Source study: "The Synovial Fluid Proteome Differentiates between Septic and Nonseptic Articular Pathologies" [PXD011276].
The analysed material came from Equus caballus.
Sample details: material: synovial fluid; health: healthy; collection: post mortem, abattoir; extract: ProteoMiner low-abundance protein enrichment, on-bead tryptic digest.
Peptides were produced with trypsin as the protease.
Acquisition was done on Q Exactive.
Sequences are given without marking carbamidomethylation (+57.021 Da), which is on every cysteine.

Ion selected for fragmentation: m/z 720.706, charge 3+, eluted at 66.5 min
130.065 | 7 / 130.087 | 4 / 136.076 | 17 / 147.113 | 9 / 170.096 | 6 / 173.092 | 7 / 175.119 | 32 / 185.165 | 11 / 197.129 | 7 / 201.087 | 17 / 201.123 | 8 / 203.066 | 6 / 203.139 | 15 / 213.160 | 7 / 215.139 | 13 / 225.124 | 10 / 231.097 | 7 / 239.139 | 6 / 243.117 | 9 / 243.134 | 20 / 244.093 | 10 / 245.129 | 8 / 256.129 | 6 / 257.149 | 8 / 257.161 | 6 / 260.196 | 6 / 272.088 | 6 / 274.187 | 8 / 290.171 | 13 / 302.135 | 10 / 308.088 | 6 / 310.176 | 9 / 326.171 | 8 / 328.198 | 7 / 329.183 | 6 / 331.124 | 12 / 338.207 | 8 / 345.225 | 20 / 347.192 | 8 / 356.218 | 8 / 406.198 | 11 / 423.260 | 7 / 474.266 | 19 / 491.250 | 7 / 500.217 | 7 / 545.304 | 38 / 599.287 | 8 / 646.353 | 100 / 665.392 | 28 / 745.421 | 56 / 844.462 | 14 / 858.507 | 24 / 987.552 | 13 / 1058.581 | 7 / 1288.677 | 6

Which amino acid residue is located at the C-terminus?
Arginine, written R.

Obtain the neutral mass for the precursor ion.
A neutral mass of 2159.096 Da follows from (m/z − 1.00728) × 3.

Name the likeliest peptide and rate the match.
{"GADSSVLELTEAELVTAEAVR": "confident"}

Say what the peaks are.
  175.12 y1 +R
  274.19 y2 +V
  345.23 y3 +A
  474.27 y4 +E
  545.30 y5 +A
  646.35 y6 +T
  745.42 y7 +V
  858.51 y8 +L
  987.55 y9 +E
  1058.58 y10 +A
  1288.68 y12 +TE
  244.09 b3 +GAD
  331.12 b4 +S
  257.16 y2-NH3
  328.20 y3-NH3
  173.09 int. TA
  185.17 int. VL-CO
  197.13 int. LT-H2O
  201.09 int. EA
  201.12 int. VT
  203.07 int. DS
  213.16 int. VL
  215.14 int. LT
  225.12 int. LE-H2O
  231.10 int. TE
  243.13 int. LE
  302.14 int. TEA
  338.21 int. LEL-H2O
  356.22 int. LEL

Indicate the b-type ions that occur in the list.
b3 and b4.

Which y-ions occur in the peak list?
y1, y2, y3, y4, y5, y6, y7, y8, y9, y10 and y12.

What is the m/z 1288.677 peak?
m/z 1288.677 = y12; the last 12 residues (TEAELVTAEAVR), charge 1+.